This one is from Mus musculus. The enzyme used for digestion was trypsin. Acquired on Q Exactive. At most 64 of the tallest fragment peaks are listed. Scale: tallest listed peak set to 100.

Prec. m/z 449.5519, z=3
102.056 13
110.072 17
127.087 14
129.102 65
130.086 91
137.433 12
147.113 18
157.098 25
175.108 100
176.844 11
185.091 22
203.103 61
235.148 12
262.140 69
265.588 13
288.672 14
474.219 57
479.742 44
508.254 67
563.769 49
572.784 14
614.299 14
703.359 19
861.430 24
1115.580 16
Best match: TTEGPSATKPDDK
Probability correct: 0.99
Competing matches: none
Error: -1.7 ppm; Explained intensity: 84%; Cleavages seen: 8 of 12; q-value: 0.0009; Source protein: Microtubule-associated protein 6 (Map6, Q7TSJ2); Order taken from the database: S6-A7, T8-K9, P10-D11
Assigned peaks:
175.108,a2
130.086,y1-NH3
262.140,y2
508.254,y10(2+)
129.102,y1-H2O
203.103,b2
474.219,y4
563.769,y11-H2O(2+)
479.742,y9(2+)
861.430,y8
185.091,b2-H2O
703.359,y6
147.113,y1
572.784,y11(2+)
614.299,y12-H2O(2+)
102.056,immonium E